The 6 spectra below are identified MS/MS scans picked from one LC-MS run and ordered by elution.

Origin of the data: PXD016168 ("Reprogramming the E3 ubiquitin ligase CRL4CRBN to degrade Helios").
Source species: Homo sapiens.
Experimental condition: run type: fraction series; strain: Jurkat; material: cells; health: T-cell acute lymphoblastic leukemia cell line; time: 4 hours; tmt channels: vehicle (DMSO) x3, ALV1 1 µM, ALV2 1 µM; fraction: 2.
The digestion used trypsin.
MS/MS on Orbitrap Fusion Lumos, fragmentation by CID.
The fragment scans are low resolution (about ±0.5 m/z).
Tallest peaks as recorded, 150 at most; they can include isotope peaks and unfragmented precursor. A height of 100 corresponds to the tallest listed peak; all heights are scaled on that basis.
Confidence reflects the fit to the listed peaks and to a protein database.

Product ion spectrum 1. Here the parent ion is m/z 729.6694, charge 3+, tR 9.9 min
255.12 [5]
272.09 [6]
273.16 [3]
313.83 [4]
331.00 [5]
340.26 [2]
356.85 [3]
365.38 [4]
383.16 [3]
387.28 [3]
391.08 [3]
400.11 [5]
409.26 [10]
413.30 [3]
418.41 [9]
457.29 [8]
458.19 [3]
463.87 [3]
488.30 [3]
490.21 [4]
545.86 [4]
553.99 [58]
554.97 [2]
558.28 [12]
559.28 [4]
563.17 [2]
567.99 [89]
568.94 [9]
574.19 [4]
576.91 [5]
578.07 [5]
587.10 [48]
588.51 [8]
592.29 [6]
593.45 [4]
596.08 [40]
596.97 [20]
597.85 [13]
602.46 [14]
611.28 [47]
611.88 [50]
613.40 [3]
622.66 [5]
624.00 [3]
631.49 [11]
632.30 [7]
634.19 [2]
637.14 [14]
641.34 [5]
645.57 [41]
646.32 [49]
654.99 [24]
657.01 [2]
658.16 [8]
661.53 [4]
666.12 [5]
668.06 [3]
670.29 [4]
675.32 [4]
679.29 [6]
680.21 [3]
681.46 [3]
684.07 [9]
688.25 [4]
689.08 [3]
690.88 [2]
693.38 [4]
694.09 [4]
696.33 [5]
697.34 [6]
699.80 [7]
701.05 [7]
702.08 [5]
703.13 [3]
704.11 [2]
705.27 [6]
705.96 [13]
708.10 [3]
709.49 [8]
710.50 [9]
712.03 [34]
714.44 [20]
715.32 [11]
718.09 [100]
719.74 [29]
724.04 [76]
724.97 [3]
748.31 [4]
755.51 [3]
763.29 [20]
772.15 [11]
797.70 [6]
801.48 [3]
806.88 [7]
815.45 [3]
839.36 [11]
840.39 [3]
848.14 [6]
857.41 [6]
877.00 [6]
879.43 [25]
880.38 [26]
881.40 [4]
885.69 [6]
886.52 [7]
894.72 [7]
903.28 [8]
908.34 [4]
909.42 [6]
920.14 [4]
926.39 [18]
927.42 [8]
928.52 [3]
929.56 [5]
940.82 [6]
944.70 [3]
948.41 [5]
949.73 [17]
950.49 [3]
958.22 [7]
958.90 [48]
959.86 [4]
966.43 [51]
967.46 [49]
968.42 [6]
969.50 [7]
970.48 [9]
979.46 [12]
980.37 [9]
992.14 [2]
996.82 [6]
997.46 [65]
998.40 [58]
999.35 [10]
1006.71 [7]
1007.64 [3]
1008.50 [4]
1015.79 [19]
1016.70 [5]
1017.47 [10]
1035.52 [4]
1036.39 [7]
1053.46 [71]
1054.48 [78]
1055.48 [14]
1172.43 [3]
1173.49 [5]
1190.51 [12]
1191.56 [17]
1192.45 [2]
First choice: [TMT6plex]-TSSSSC[Carbamidomethyl]SAHSSFSSTGQPR (almost certain)
Matched intensity: 36% | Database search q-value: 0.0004 | Source protein: Rho guanine nucleotide exchange factor 6 (ARHGEF6, Q15052)
Fragment matches: y2 272.09, y4 457.29, y4 M+1 458.19, y5 558.28, y5 M+1 559.28, b9^2 567.99, b4 592.29, y11^2 596.08, b10-18^2 602.46, b10^2 611.28, y12^2 631.49, b11^2 654.99, b5 679.29, b5 M+1 680.21, y7-18 714.44, parent-18^3 724.04, b13^2 772.15, b6 839.36, b6 M+1 840.39, y8 879.43, b7 926.39, b7 M+1 927.42, b17^2 958.90, y9 966.43, b8-18 979.46, b8 997.46, y10 1053.46, y11 1190.51

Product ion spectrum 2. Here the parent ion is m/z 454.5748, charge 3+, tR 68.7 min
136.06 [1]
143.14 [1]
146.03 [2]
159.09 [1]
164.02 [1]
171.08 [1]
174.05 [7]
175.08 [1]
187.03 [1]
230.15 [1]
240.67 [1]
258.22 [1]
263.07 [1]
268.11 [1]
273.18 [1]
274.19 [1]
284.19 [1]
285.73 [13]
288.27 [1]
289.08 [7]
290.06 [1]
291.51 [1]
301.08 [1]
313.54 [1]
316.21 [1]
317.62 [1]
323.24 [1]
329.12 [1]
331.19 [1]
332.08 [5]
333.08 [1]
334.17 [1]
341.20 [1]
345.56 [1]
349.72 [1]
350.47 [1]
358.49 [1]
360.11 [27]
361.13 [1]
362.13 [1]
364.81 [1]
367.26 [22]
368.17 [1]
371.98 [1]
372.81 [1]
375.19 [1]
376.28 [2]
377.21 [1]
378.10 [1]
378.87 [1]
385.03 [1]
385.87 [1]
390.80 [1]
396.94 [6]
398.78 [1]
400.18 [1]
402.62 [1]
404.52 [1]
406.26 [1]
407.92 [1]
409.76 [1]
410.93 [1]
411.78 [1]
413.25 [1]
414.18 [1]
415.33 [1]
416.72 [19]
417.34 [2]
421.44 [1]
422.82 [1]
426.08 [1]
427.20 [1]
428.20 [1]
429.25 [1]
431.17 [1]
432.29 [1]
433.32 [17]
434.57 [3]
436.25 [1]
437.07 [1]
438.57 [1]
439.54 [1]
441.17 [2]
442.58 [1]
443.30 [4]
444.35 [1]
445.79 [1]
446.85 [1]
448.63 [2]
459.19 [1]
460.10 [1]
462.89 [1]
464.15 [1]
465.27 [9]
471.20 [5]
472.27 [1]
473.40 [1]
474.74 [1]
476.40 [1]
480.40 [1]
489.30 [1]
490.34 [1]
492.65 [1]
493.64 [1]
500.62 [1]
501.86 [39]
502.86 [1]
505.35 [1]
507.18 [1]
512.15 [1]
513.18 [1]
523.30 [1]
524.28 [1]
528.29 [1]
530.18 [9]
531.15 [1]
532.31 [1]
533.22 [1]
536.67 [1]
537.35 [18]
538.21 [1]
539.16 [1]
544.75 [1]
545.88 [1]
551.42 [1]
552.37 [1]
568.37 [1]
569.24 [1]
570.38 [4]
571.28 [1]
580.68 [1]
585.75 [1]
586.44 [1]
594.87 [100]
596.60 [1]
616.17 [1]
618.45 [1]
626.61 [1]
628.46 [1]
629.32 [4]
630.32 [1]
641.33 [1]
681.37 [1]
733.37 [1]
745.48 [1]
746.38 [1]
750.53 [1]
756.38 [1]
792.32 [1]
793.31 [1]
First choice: [Acetyl]-MDAVAVYHGK[TMT6plex] (almost certain)
Matched intensity: 84% | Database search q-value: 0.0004 | Source protein: SH2 domain-containing protein 1A (SH2D1A, O60880)
Fragment matches: a1 146.03, b1 174.05, y3^2 285.73, b2 289.08, a3 332.08, b3 360.11, b3 M+1 361.13, y4^2 367.26, y5^2 416.72, y2 433.32, y6-18^2 443.30, b8^2 465.27, y7^2 501.86, b5 530.18, b5 M+1 531.15, y8^2 537.35, y3 570.38, y3 M+1 571.28, y9^2 594.87, b6 629.32, b6 M+1 630.32

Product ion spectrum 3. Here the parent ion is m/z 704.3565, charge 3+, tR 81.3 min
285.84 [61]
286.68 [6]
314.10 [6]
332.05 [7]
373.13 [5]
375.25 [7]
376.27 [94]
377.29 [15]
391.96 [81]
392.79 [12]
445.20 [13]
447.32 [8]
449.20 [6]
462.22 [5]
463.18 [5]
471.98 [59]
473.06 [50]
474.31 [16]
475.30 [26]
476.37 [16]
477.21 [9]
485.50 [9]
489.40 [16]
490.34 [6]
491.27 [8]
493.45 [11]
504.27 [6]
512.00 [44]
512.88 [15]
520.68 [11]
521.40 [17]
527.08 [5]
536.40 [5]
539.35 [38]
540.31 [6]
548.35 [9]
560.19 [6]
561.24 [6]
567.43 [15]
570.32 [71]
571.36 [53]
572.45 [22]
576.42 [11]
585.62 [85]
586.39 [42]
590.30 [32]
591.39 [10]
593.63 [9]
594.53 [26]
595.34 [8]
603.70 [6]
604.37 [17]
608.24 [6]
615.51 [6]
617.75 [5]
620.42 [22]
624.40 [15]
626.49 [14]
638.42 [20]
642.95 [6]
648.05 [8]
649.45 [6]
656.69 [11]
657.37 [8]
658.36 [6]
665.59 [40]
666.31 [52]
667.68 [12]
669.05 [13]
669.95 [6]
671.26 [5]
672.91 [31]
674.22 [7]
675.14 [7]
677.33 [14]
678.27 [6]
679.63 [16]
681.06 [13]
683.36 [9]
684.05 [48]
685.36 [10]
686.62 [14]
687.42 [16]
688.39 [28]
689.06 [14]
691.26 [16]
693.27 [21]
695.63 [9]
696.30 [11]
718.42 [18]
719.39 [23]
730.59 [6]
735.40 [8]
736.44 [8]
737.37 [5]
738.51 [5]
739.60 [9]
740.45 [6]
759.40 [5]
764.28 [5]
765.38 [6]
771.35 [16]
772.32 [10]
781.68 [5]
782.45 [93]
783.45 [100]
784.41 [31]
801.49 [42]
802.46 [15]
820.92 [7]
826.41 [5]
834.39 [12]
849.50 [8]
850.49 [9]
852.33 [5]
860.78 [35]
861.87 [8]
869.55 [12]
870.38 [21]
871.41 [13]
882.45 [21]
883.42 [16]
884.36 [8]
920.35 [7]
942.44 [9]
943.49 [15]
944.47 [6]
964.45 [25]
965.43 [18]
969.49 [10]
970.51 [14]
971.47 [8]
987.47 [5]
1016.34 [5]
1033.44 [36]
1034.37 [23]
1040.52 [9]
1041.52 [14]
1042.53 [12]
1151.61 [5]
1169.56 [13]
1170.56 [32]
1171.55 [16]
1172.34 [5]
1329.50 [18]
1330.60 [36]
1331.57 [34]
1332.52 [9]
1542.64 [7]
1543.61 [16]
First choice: [TMT6plex]-SSAPYFSAEC[Carbamidomethyl]PDPPK[TMT6plex] (almost certain)
Matched intensity: 32% | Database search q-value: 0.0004 | Source protein: TBC domain-containing protein kinase-like protein (TBCK, Q8TEA7)
Fragment matches: y3^2 285.84, y1 376.27, y1 M+1 377.29, y5^2 391.96, a3 447.32, y6^2 471.98, b3 475.30, b7^2 485.50, b8-18^2 512.00, b8^2 520.68, y7^2 536.40, y3 570.32, b9-18^2 576.42, b9^2 585.62, y9^2 615.51, b10^2 665.59, y4 685.36, y10^2 689.06, b5 735.40, y5-17 765.38, b12^2 771.35, y5 782.45, b6 882.45, y6 942.44, b7 969.49, b8 1040.52, b9-18 1151.61, b9 1169.56, b10 1329.50

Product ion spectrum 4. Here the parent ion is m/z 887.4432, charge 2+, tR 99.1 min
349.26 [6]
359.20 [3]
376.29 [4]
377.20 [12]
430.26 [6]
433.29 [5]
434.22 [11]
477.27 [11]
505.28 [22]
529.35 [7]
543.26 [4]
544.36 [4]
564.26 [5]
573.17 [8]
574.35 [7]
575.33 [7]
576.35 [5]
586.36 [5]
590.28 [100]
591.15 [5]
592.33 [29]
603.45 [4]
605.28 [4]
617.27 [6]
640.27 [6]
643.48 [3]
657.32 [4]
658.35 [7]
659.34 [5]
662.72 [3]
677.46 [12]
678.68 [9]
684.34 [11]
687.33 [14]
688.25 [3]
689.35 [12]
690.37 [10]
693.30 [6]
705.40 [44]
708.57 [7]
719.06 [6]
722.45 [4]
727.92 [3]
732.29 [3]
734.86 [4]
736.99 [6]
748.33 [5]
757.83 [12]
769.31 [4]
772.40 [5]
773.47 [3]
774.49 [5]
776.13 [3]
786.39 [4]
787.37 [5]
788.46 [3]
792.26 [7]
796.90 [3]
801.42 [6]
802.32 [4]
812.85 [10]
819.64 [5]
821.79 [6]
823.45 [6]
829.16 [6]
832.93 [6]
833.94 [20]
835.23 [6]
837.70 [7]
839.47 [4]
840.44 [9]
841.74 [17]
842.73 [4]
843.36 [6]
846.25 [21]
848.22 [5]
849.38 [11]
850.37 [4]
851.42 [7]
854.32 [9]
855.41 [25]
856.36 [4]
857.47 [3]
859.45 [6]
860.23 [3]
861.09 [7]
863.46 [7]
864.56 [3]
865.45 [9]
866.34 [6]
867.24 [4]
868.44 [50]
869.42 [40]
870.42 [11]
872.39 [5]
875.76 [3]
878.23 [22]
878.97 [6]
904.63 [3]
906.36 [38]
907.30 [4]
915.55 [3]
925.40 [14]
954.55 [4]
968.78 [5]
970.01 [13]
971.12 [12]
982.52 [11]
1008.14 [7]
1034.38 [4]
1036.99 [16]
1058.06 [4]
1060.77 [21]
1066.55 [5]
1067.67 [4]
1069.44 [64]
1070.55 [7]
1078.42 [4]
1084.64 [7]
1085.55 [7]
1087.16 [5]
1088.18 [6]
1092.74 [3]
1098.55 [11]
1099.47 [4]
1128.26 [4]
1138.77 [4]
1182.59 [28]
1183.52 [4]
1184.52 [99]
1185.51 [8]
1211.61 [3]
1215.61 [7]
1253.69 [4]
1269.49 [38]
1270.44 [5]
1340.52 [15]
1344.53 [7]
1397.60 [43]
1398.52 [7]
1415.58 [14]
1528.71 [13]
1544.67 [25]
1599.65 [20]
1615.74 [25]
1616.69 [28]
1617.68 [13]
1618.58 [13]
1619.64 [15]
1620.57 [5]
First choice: [TMT6plex]-FGASLYGGSDC[Carbamidomethyl]ALAR (almost certain)
Matched intensity: 50% | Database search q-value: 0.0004 | Source protein: Docking protein 2 (DOK2, O60496)
Fragment matches: a1 349.26, y3 359.20, b1 377.20, y4 430.26, b2 434.22, a3 477.27, b3 505.28, a4 564.26, y5 590.28, y5 M+1 591.15, b4 592.33, a5 677.46, b5-18 or y6-18 687.33, b5 705.40, y7 792.26, a6 840.44, y8 849.38, b6 868.44, parent-18^2 878.23, y9 906.36, y9 M+1 907.30, b7 925.40, b8 982.52, y10 1069.44, y10 M+1 1070.55, y11 1182.59, y11 M+1 1183.52, b10 1184.52, b10 M+1 1185.51, y12 1269.49, y12 M+1 1270.44, y13 1340.52, b11 1344.53, y14 1397.60, y14 M+1 1398.52, b12 1415.58, b13 1528.71, b14 1599.65

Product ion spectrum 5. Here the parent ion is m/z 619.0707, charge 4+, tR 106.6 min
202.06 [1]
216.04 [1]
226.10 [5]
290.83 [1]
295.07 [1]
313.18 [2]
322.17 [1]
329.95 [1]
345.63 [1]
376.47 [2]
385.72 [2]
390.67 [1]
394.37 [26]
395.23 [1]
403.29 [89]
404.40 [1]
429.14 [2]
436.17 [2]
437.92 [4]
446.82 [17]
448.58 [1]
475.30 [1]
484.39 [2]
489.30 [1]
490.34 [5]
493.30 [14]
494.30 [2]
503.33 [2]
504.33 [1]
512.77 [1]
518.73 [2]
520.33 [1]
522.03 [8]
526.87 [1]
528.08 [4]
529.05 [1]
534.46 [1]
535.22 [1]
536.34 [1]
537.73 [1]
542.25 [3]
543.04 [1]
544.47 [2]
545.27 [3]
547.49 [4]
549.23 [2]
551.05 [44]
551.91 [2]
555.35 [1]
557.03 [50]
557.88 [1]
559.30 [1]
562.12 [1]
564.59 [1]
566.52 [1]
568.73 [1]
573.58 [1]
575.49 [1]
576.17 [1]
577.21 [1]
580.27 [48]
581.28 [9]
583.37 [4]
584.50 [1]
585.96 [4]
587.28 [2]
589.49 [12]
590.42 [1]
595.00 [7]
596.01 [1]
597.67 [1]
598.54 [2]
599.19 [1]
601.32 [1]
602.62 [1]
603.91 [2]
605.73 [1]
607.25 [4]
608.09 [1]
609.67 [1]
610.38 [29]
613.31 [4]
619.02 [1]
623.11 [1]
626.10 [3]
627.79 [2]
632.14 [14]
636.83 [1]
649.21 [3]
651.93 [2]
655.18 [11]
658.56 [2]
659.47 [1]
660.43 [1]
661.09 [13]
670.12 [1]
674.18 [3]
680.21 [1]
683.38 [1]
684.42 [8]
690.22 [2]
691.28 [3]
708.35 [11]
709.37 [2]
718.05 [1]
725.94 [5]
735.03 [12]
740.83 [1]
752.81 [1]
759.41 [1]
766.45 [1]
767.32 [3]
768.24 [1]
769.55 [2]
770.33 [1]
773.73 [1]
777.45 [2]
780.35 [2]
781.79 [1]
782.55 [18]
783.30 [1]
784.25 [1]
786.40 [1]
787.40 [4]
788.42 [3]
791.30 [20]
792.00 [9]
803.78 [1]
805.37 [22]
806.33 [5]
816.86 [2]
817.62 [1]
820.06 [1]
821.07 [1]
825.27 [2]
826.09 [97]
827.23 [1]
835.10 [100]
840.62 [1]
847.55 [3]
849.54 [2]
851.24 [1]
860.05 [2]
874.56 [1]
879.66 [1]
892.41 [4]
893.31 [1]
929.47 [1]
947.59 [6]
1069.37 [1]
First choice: [TMT6plex]-LC[Carbamidomethyl]NYLSHHLTISPQSGNFR (almost certain)
Matched intensity: 69% | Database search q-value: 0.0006 | Source protein: Polyadenylate-binding protein-interacting protein 1 (PAIP1, Q9H074)
Fragment matches: y7^2 403.29, y3 436.17, y8^2 446.82, y4 493.30, y4 M+1 494.30, b12^3 557.03, y5 580.27, y5 M+1 581.28, b13^3 or a3 589.49, y11^2 610.38, b14^3 632.14, b15^3 661.09, b9^2 684.42, y6-17 691.28, y6 708.35, y6 M+1 709.37, b10^2 735.03, b11-18^2 or y14-17^2 782.55, y7-18 787.40, b11^2 or y14^2 791.30, y7 805.37, y7 M+1 806.33, b12-18^2 826.09, b12^2 835.10, y15^2 847.55, y8 892.41, y8 M+1 893.31, b14^2 947.59

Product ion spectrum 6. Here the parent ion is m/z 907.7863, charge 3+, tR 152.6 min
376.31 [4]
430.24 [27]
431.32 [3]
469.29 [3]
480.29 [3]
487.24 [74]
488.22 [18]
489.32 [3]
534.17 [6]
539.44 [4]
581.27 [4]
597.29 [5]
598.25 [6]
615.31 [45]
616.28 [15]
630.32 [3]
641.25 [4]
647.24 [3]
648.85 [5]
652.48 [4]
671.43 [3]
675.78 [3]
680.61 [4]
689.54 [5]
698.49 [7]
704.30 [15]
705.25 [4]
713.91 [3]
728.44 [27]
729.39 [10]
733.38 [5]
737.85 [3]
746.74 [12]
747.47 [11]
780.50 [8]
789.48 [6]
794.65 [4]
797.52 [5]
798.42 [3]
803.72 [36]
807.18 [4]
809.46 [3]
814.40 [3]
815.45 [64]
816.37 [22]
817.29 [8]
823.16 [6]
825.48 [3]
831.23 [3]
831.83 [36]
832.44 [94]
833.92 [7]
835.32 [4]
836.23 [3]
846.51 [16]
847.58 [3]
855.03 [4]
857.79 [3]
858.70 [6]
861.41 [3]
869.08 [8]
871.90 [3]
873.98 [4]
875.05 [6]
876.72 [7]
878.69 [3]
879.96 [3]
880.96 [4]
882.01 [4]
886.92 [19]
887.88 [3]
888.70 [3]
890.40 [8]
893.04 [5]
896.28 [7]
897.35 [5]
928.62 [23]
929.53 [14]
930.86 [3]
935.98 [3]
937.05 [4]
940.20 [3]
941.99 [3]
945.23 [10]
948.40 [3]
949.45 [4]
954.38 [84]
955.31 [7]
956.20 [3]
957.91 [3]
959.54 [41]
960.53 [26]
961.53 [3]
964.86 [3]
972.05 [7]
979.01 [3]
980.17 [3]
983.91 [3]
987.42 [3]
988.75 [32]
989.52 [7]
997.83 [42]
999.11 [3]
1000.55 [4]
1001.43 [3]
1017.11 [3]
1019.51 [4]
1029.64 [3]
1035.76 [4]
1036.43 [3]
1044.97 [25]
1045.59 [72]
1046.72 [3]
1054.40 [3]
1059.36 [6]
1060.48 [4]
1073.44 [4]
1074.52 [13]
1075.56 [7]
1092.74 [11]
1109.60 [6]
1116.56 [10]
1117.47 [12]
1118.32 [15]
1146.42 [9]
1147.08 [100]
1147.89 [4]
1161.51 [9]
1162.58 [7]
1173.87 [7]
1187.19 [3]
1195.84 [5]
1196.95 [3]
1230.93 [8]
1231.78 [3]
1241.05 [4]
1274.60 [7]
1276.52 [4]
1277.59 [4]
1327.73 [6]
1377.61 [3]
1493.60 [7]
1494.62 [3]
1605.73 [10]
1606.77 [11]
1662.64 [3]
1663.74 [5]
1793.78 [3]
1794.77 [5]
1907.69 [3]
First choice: [TMT6plex]-SQC[Carbamidomethyl]QLIDSSEDLGMISIQGPASR (almost certain)
Matched intensity: 52% | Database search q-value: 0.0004 | Source protein: Sarcosine dehydrogenase, mitochondrial (SARDH, Q9UL12)
Fragment matches: y4 430.24, y4 M+1 431.32, y5-18 469.29, y5 487.24, y5 M+1 488.22, y6-18 597.29, y6 615.31, y6 M+1 616.28, y7 728.44, y7 M+1 729.39, b4 733.38, b11^2 746.74, b12^2 803.72, y8 815.45, y8 M+1 816.37, b13^2 831.83, b5 846.51, b5 M+1 847.58, y9 928.62, y9 M+1 929.53, b15-18^2 945.23, b15^2 954.38, b6 959.54, b6 M+1 960.53, b16-18^2 988.75, b16^2 997.83, b17-18^2 1044.97, b7 1074.52, b7 M+1 1075.56, y11 1116.56, b18^2 1118.32, b19^2 1146.42, b8 1161.51, b8 M+1 1162.58, b21^2 1230.93, b10 1377.61, b12 1605.73, b12 M+1 1606.77, b14 1793.78